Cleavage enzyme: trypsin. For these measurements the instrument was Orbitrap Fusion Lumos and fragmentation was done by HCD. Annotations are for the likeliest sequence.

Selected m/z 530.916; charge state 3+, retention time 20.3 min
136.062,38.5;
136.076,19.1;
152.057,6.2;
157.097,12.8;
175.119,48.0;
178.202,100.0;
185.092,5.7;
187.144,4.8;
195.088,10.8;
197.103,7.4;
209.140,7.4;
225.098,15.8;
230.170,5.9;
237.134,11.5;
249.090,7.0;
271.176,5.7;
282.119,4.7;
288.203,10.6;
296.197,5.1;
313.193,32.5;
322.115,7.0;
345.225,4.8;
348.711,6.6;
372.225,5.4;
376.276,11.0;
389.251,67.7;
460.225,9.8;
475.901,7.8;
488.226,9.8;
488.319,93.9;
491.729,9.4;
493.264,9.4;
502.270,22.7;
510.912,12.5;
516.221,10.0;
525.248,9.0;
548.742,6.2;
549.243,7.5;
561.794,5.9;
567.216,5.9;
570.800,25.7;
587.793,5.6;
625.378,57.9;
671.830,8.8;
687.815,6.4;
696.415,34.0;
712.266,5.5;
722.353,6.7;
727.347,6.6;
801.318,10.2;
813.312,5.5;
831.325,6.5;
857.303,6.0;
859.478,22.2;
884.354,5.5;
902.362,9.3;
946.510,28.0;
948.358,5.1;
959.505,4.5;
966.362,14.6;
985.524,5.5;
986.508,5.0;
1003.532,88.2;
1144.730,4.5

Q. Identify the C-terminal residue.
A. That is arginine (R).

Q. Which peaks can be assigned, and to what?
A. 488.319 (y4) | 1003.532 (y9) | 389.251 (y3) | 625.378 (y5) | 175.119 (y1) | 696.415 (y6) | 313.193 (y5(2+)) | 946.510 (y8) | 570.800 (y10(2+)) | 502.270 (y9(2+)) | 859.478 (y7) | 136.076 (Y immonium) | 225.098 (internal SH) | 966.362 (b9) | 237.134 (internal HV) | 195.088 (internal HG) | 288.203 (y2) | 493.264 (y9-H2O(2+)) | 902.362 (b9-CH4SO) | 671.830 (y12(2+)) | 209.140 (internal HV-CO) | 197.103 (internal SH-CO) | 249.090 (b2) | 722.353 (y13(2+)) | 348.711 (y6(2+)) | 831.325 (b8-CH4SO) | 561.794 (y10-H2O(2+)) | 185.092 (b2-CH4SO) | 271.176 (y2-NH3) | 985.524 (y9-H2O) | 372.225 (y3-NH3) | 948.358 (b9-H2O) | 986.508 (y9-NH3) | 282.119 (internal SHG)

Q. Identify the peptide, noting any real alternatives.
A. M[+15.9949]TDSHGSYAHVTIR, 99%

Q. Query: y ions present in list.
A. y1, y2, y3, y4, y5, y6, y7, y8, y9, y10, y12 and y13.

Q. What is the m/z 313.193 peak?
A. The signal at m/z 313.193 corresponds to y5(2+), namely the last 5 residues (HVTIR), charge 2+.

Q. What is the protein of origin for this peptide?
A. von Willebrand factor A domain-containing protein 8 (Vwa8, Q8CC88), residues 381 to 394.